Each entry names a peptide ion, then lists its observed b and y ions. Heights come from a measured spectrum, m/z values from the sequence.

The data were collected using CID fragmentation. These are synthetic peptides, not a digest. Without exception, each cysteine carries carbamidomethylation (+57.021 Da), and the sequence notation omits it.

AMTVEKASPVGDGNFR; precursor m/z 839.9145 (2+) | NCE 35
- 304.133=400 [b3]
- 322.187=200 [y2]
- 403.201=200 [b4]
- 458.234=200 [b9^2]
- 493.252=5600 [y4]
- 532.244=800 [b5]
- 574.296=1300 [y11^2]
- 608.279=400 [y5]
- 638.818=900 [y12^2]
- 660.339=700 [b6]
- 665.300=1800 [y6]
- 679.324=200 [b14^2]
- 688.352=1100 [y13^2]
- 731.376=3798 [b7]
- 738.876=2800 [y14^2]
- 764.369=500 [y7]
- 804.396=500 [y15^2]
- 818.408=3999 [b8]
- 861.421=8700 [y8]
- 915.460=100 [b9]
- 948.453=9999 [y9]
- 1014.529=800 [b10]
- 1019.490=9501 [y10]
- 1071.550=200 [b11]
- 1147.585=3401 [y11]
- 1186.577=3601 [b12]
- 1276.628=1999 [y12]
- 1357.642=200 [b14]
- 1375.696=200 [y13]
- 1476.744=200 [y14]
- 1504.710=200 [b15]

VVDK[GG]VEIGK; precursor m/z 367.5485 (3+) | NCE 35
- 147.113=200 [y1]
- 159.113=100 [y3^2]
- 199.144=2500 [b2]
- 204.134=1000 [y2]
- 223.634=100 [y4^2]
- 273.168=300 [y5^2]
- 278.658=600 [b4^2]
- 314.171=3300 [b3]
- 317.218=2199 [y3]
- 328.192=1700 [b5^2]
- 392.714=1800 [b6^2]
- 394.237=1200 [y6^2]
- 446.261=3000 [y4]
- 449.256=9999 [b7^2]
- 451.751=8900 [y7^2]
- 477.766=100 [b8^2]
- 501.285=3000 [y8^2]
- 545.329=900 [y5]
- 556.309=500 [b4]
- 655.377=500 [b5]
- 784.420=200 [b6]
- 902.494=200 [y7]

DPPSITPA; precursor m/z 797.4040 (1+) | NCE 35
- 397.172=200 [b4]
- 510.256=1000 [b5]
- 585.324=600 [y6]
- 611.304=9999 [b6]
- 682.377=300 [y7]
- 708.356=100 [b7]

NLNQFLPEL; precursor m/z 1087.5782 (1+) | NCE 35
- 358.197=300 [y3]
- 470.236=200 [b4]
- 471.281=400 [y4]
- 617.304=900 [b5]
- 618.350=100 [y5]
- 730.388=9999 [b6]
- 746.408=200 [y6]
- 827.441=200 [b7]
- 860.451=200 [y7]
- 956.484=1000 [b8]

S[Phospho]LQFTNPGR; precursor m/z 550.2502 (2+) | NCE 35
- 175.119=700 [y1]
- 232.140=200 [y2]
- 281.090=1200 [b2]
- 329.193=8798 [y3]
- 409.148=5898 [b3]
- 410.209=4399 [y7^2]
- 443.236=5898 [y4]
- 466.751=300 [y8^2]
- 544.284=4299 [y5]
- 556.217=600 [b4]
- 657.264=2600 [b5]
- 691.352=9999 [y6]
- 771.307=2199 [b6]
- 819.411=1700 [y7]
- 868.360=200 [b7]
- 925.382=200 [b8]

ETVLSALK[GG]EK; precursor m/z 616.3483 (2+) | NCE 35
- 231.098=300 [b2]
- 276.155=800 [y2]
- 330.166=1200 [b3]
- 395.227=100 [y6^2]
- 443.250=1000 [b4]
- 451.769=1400 [y7^2]
- 501.303=1400 [y8^2]
- 518.293=4099 [y3]
- 530.282=400 [b5]
- 551.827=300 [y9^2]
- 601.319=500 [b6]
- 631.377=3601 [y4]
- 702.414=4399 [y5]
- 714.403=500 [b7]
- 789.446=9999 [y6]
- 902.531=3401 [y7]
- 956.541=700 [b8]
- 1001.599=900 [y8]
- 1085.584=600 [b9]